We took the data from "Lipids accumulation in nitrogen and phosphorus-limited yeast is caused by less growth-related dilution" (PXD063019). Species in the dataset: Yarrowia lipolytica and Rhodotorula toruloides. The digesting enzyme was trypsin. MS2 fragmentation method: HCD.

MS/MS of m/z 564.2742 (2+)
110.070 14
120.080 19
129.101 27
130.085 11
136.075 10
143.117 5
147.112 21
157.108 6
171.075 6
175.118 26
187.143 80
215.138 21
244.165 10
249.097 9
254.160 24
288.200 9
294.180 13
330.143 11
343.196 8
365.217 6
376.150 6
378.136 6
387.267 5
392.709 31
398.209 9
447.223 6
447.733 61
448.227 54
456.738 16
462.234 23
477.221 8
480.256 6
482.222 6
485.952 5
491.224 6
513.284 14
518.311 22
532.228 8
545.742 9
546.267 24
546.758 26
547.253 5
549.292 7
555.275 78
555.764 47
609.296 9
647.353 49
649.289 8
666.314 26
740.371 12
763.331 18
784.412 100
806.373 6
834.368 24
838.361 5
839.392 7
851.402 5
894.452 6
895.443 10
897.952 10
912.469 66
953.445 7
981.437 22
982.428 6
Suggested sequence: RPELENAFK plus an aluminium ion in place of three protons (+23.958 Da), site not determined [90%]
Measured neutral mass: 1126.534 Da
Fragment ions: 147.112 -> y1 +K | 294.180 -> y2 +F | 365.217 -> y3 +A | 254.160 -> b2 +RP | 649.289 -> b5 +ELE[Cation:Al] | 763.331 -> b6 +N | 834.368 -> b7 +A | 981.437 -> b8 +F | 491.224 -> b8 2+ | 129.101 -> y1-H2O | 130.085 -> y1-NH3 | 462.234 -> y4-NH3 | 953.445 -> y8-H2O | 477.221 -> y8-H2O 2+ | 482.222 -> b8-H2O 2+ | 806.373 -> a7 | 555.275 -> parent-H2O 2+ | 555.764 -> parent-NH3 2+ | 120.080 -> imm(F)